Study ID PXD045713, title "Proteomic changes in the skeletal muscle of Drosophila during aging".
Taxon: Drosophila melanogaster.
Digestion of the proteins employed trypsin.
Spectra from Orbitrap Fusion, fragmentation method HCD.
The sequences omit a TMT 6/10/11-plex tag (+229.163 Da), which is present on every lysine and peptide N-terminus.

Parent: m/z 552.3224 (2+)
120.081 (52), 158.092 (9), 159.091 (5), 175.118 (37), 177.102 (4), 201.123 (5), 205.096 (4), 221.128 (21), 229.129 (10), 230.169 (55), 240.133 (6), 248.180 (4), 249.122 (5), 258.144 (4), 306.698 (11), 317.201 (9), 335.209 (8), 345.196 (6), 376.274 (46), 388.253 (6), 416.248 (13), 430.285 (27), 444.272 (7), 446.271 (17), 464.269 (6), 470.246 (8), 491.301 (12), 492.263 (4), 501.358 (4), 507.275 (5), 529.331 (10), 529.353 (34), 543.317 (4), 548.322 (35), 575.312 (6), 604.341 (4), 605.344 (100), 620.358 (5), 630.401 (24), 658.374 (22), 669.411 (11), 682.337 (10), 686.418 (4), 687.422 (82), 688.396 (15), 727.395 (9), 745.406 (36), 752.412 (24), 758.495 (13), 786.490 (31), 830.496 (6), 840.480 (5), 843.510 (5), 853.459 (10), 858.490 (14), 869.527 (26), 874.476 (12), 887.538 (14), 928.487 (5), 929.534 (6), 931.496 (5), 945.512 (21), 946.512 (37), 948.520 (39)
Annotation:
158.09,y1-NH3
159.09,imm W
175.12,y1
229.13,y2-NH3
230.17,whole tag
388.25,a1
416.25,b1
446.27,y4
529.33,b2
543.32,parent-H2O++
575.31,y5
658.37,b3
688.40,y6
727.40,b4-H2O
745.41,b4
830.50,a5
840.48,b5-H2O
858.49,b5
929.53,b6
Plausible peptides:
- WLESLAR	confident, 99%
Theoretical neutral mass: 1102.6338 Da; Matched intensity: 26%; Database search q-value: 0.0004; From protein: Kismet, isoform C (kis, B7Z002); Residues: 5074-5080